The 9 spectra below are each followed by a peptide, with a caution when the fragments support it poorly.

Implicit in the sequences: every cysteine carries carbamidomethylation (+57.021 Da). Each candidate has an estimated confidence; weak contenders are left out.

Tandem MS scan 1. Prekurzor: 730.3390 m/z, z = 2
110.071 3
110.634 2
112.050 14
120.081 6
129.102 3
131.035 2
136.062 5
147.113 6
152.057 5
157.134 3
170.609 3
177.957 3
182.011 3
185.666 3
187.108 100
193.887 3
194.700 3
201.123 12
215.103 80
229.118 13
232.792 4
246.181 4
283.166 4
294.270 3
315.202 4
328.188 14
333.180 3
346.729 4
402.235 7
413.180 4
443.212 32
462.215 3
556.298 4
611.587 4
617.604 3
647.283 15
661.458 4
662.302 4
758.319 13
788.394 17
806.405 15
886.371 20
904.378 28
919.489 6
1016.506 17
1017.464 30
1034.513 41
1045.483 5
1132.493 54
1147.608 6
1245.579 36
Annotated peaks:
* 120.08 = Imm-F
* 129.10 = y(1)-H2O+
* 147.11 = y(1)+
* 187.11 = a(2)+
* 201.12 = int(LD-CO)
* 215.10 = b(2)+
* 229.12 = int(LD)
* 246.18 = y(2)+
* 315.20 = y(3)-H3PO4+
* 328.19 = b(3)+
* 402.24 = y(4)-H3PO4+
* 413.18 = y(3)+
* 443.21 = b(4)+
* 556.30 = b(5)+
* 647.28 = y(5)+
* 758.32 = y(6)-NH3+
* 806.41 = y(7)-H3PO4+
* 886.37 = y(7)-H2O+
* 904.38 = y(7)+
* 919.49 = y(8)-H3PO4+
* 1017.46 = y(8)+
* 1034.51 = y(9)-H3PO4+
* 1132.49 = y(9)+
* 1147.61 = y(10)-H3PO4+
* 1245.58 = y(10)+
Sequence: DVLDIEQFSS(+79.97)VK (confidence 98%)
PTMs: phosphorylation on S10
Share of listed intensity explained: 81%
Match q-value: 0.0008

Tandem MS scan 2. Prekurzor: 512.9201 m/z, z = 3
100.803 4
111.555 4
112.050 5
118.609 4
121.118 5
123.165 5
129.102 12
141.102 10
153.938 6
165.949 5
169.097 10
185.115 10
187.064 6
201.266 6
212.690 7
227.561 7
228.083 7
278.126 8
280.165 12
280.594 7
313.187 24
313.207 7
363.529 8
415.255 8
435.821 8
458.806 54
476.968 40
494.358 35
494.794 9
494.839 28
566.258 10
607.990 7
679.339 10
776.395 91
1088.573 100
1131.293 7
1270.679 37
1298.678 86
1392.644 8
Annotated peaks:
* 141.10 = a(2)+
* 169.10 = b(2)+
* 313.19 = int(PSK)
* 566.26 = y(4)+
* 679.34 = y(5)+
* 776.40 = y(6)+
* 1088.57 = y(9)+
* 1270.68 = y(11)-H3PO4+
Sequence: APS(+79.97)LPSKPLDEFR (confidence 85%)
PTMs: phosphorylation on S3
Share of listed intensity explained: 41%
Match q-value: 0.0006

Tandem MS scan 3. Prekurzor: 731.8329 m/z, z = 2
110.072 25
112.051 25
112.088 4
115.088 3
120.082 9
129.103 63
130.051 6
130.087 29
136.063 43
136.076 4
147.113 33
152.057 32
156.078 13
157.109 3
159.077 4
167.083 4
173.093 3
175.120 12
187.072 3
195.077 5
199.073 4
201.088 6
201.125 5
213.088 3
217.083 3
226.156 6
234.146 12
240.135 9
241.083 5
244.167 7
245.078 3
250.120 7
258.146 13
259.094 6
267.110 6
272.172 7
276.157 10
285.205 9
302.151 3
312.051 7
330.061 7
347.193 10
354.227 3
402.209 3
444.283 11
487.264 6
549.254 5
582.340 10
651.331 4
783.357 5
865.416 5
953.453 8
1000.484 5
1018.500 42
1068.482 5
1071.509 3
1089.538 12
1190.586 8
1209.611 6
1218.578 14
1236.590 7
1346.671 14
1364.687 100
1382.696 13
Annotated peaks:
* 112.09 = Imm-R-NH3
* 120.08 = Imm-F
* 129.10 = y(1)-H2O+
* 130.09 = y(1)-NH3+
* 147.11 = y(1)+
* 258.15 = y(2)-H2O+
* 276.16 = y(2)+
* 285.21 = b(2)+
* 347.19 = y(3)+
* 354.23 = b(3)-H3PO4+
* 549.25 = y(5)+
* 582.34 = b(5)-H3PO4+
* 783.36 = y(7)+
* 1018.50 = b(9)-H3PO4+
* 1089.54 = b(10)-H3PO4+
* 1218.58 = b(11)-H3PO4+
Sequence: RKS(+79.97)IDSFSDAEK (confidence 99%)
PTMs: phosphorylation on S3
Share of listed intensity explained: 36%
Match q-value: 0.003

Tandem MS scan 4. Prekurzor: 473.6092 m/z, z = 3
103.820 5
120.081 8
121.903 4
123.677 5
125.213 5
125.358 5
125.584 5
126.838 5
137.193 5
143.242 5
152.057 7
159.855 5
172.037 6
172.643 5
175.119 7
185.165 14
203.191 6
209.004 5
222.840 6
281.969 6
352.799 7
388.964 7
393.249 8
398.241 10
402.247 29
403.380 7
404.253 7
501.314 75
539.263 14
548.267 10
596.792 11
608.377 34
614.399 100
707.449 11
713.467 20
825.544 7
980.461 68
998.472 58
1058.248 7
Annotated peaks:
* 175.12 = y(1)+
* 398.24 = b(4)-H3PO4+
* 402.25 = y(3)+
* 501.31 = y(4)+
* 608.38 = b(6)-H3PO4+
* 614.40 = y(5)+
* 707.45 = b(7)-H3PO4+
* 713.47 = y(6)+
Sequence: S(+79.97)KSLPLVLVQVR (confidence 50%); else SKS(+79.97)LPLVLVQVR (confidence 45%)

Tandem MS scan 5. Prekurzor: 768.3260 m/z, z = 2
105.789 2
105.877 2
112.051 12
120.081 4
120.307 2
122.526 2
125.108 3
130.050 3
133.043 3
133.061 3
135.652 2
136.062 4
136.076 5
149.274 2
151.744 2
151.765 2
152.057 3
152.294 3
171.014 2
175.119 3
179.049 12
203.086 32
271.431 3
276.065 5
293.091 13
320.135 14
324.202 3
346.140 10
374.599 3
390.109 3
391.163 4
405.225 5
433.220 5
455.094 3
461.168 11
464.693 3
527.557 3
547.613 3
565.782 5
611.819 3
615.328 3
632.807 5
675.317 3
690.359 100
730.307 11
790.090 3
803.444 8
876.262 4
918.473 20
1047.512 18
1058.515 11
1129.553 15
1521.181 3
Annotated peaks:
* 120.08 = Imm-F
* 175.12 = y(1)+
* 391.16 = b(4)-H3PO4+
* 690.36 = y(6)+
* 803.44 = y(7)+
* 918.47 = y(8)+
* 1047.51 = y(9)+
Sequence: S(+79.97)SSFEDIPSMVTR (confidence 45%); else SS(+79.97)SFEDIPSMVTR (confidence 30%); else SSS(+79.97)FEDIPSMVTR (confidence 15%)

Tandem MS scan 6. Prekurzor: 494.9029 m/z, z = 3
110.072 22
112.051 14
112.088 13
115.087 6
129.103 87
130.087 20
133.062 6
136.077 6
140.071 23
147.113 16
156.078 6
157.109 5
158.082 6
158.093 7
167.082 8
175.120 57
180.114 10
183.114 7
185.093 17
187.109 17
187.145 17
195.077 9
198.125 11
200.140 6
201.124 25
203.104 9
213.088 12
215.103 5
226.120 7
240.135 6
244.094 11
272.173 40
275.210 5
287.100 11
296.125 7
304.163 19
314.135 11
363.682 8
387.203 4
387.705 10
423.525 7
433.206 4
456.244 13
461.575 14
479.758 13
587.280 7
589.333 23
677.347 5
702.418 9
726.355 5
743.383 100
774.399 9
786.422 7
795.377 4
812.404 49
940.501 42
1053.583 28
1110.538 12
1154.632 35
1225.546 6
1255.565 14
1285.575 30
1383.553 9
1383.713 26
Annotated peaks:
* 112.09 = Imm-R-NH3
* 157.11 = y(1)-H2O+
* 158.09 = y(1)-NH3+
* 175.12 = y(1)+
* 203.10 = a(2)+
* 213.09 = b(2)-H2O+
* 304.16 = y(2)+
* 314.14 = b(3)-H2O+
* 363.68 = y(6)-NH3++
* 433.21 = y(3)+
* 726.36 = y(6)-NH3+
* 743.38 = y(6)+
* 812.40 = y(7)-H3PO4+
* 940.50 = y(8)-H3PO4+
* 1053.58 = y(9)-H3PO4+
* 1154.63 = y(10)-H3PO4+
Sequence: ETTIKS(+79.97)PGREER (confidence 95%)
PTMs: phosphorylation on S6
Share of listed intensity explained: 38%

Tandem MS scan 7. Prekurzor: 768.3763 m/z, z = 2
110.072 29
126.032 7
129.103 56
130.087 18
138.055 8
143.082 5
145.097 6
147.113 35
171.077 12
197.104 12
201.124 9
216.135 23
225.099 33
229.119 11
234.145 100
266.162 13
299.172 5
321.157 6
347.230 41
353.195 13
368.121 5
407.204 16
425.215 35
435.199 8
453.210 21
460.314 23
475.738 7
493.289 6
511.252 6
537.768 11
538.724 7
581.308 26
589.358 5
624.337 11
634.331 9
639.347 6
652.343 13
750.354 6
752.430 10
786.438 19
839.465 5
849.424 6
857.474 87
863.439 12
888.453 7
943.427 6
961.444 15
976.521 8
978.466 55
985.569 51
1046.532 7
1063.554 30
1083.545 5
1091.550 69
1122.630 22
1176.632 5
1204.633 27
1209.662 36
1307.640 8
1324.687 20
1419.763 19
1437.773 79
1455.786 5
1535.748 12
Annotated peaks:
* 110.07 = Imm-H
* 129.10 = y(1)-H2O+
* 130.09 = y(1)-NH3+
* 147.11 = y(1)+
* 197.10 = int(SH-CO)
* 201.12 = a(2)+
* 216.14 = y(2)-H2O+
* 225.10 = int(SH)
* 229.12 = b(2)+
* 234.15 = y(2)+
* 266.16 = int(HK)
* 347.23 = y(3)+
* 353.20 = int(SHK)
* 425.22 = b(8)-H3PO4++
* 435.20 = b(4)-H2O+
* 453.21 = b(4)+
* 460.31 = y(4)+
* 493.29 = y(9)-H3PO4++
* 538.72 = b(9)++
* 581.31 = b(5)+
* 589.36 = y(5)+
* 634.33 = b(6)-H2O+
* 652.34 = b(6)+
* 786.44 = y(7)-H3PO4+
* 849.42 = b(8)-H3PO4+
* 857.47 = y(8)-H3PO4+
* 978.47 = b(9)-H3PO4+
* 985.57 = y(9)-H3PO4+
* 1083.55 = y(9)+
* 1091.55 = b(10)-H3PO4+
* 1122.63 = y(10)-H3PO4+
* 1204.63 = b(11)-H3PO4+
* 1209.66 = y(11)-H3PO4+
* 1307.64 = y(11)+
* 1324.69 = y(12)-H3PO4+
* 1535.75 = p+
Sequence: IDSHKAS(+79.97)QELLSK (confidence 99%)
PTMs: phosphorylation on S7
Share of listed intensity explained: 75%
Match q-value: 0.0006

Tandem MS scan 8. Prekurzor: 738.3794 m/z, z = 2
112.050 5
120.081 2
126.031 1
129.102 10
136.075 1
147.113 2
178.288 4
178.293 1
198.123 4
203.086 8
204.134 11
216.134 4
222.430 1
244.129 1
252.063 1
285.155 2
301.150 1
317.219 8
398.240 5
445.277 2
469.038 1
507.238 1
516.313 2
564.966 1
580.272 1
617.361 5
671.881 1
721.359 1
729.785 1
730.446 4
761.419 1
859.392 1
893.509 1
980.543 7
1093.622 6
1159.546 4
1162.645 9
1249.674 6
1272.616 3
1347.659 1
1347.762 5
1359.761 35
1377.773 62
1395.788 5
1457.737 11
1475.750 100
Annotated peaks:
* 129.10 = y(1)-H2O+
* 136.08 = Imm-Y
* 147.11 = y(1)+
* 198.12 = b(2)-H2O+
* 204.13 = y(2)+
* 216.13 = b(2)+
* 285.16 = b(3)-H3PO4+
* 301.15 = int(TAQ)
* 317.22 = y(3)+
* 398.24 = b(4)-H3PO4+
* 445.28 = y(4)+
* 507.24 = b(9)-H2O++
* 516.31 = y(5)+
* 580.27 = b(10)++
* 617.36 = y(6)+
* 730.45 = y(7)+
* 761.42 = b(7)-H3PO4+
* 859.39 = b(7)+
* 893.51 = y(8)+
* 980.54 = y(9)+
* 1093.62 = y(10)+
* 1159.55 = b(10)+
* 1162.65 = y(11)-H3PO4+
* 1249.67 = y(12)-H3PO4+
* 1272.62 = b(11)+
* 1347.66 = y(12)+
* 1475.75 = p+
Sequence: KSS(+79.97)LSYLTAQIGK (confidence 95%)
PTMs: phosphorylation on S3
Share of listed intensity explained: 58%
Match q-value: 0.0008

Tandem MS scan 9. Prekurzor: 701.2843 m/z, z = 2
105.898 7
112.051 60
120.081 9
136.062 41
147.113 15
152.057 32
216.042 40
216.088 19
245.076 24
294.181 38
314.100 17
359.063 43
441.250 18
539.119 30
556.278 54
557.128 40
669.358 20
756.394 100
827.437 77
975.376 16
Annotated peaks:
* 120.08 = Imm-F
* 147.11 = y(1)+
* 294.18 = y(2)+
* 314.10 = b(3)-H3PO4+
* 441.25 = y(3)+
* 556.28 = y(4)+
* 557.13 = b(4)-H2O+
* 669.36 = y(5)+
* 756.39 = y(6)+
* 827.44 = y(7)+
Sequence: ES(+79.97)DYASIDFFK (confidence 65%); else ESDY(+79.97)ASIDFFK (confidence 35%)

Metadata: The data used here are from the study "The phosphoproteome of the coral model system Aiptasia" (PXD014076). The sample was taken from Exaiptasia diaphana. Protein digestion was performed with trypsin. Charge deconvolution was applied to those fragments whose charge was readable.